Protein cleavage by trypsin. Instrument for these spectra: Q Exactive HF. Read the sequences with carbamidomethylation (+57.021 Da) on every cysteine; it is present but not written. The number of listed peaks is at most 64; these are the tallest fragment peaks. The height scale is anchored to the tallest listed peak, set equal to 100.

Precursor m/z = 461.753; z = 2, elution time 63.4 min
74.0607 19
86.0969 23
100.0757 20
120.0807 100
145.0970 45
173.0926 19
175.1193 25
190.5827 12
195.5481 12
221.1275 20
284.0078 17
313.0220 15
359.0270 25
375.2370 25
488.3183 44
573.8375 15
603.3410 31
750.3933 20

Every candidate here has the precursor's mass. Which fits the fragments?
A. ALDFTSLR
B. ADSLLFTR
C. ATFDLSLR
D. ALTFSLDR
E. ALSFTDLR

C
b and y ions that find a matching peak: 2 for A, 1 for B, 5 for C, 1 for D and 1 for E.

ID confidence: 0.99
Peak assignments: 74.0607 [imm T], 86.0969 [imm L/I], 120.0807 [imm F], 145.0970 [a2], 173.0926 [b2], 175.1193 [y1], 375.2370 [y3], 488.3183 [y4], 603.3410 [y5]